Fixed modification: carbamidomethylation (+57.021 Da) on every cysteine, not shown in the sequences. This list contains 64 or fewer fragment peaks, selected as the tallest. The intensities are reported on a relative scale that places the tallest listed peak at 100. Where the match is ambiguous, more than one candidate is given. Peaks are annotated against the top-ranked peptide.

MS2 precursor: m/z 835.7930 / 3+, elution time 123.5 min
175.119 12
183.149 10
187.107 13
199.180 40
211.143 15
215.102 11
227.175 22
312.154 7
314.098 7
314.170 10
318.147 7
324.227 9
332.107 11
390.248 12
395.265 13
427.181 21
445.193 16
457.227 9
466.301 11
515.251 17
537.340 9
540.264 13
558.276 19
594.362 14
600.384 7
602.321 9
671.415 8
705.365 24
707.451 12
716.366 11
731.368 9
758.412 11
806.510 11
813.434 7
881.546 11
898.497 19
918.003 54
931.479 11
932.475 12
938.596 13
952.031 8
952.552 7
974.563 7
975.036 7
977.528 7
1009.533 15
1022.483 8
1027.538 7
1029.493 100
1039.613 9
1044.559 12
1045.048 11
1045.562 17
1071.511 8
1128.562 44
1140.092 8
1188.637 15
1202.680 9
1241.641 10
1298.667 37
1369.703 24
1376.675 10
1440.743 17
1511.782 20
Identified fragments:
- y1, 175.12
- int LP-CO, 183.15
- a2, 199.18
- int LP, 211.14
- b2, 227.18
- int DDT-H2O, 314.10
- int LPL, 324.23
- int DDT, 332.11
- y3, 390.25
- int PLLA, 395.27
- int LDDT, 445.19
- b4, 457.23
- int PLLAA, 466.30
- y9²⁺, 515.25
- int PLLAAA, 537.34
- b5-H2O, 540.26
- b5, 558.28
- y5, 602.32
- y6, 716.37
- y18²⁺, 918.00
- y9, 1029.49
- y10, 1128.56
- y22²⁺, 1140.09
- y11, 1241.64
- y12, 1298.67
- y13, 1369.70
- y14, 1440.74
- y15, 1511.78
Leading candidate: ILDDTLPLLAAAGIVPSENPDKSR
Estimated confidence: confident, 99%
Mods: none | Elemental formula: C110H185N29O37 | Error: +3.4 ppm | Share of listed intensity explained: 60% | Bonds covered: 15 of 23 | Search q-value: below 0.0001

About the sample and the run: The sample comes from Pseudomonas aeruginosa PAO1. The proteins were cleaved with trypsin. MS used: Q Exactive.